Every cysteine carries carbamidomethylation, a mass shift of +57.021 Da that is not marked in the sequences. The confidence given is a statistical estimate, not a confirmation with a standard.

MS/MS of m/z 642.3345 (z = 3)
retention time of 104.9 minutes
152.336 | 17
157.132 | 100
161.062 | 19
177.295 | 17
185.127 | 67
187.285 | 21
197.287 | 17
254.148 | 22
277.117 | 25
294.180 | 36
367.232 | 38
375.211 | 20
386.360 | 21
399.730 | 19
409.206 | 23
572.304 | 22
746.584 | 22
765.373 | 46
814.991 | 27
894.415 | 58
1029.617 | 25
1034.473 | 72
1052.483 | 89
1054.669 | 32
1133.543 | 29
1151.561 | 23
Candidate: ALSILFEVGTEENLDFK
Certainty: probable
Molecular formula: C88H137N19O29
Error: -0.7 ppm
Bonds covered: 7 of 16
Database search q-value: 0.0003
From protein: Receptor-type tyrosine-protein phosphatase zeta (PTPRZ1, P23471)
Position in protein: 178-194
Organism: Homo sapiens
Order not shown by the fragments: A1-L2, S3-E7, G9-T10, E12-L14, F16-K17
Fragment assignments: a2 at 157.132, y9 at 1052.483, y9-H2O at 1034.473, b2 at 185.127, y7 at 894.415, y6 at 765.373, b4-H2O at 367.232, y2 at 294.180, y10-H2O at 1133.543, FE internal at 277.117, y10 at 1151.561, y3 at 409.206, b3-H2O at 254.148

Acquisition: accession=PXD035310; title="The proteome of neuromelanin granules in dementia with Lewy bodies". The sample was taken from Homo sapiens. Peptides were generated by digestion with trypsin. Setup: Orbitrap Fusion Lumos, HCD.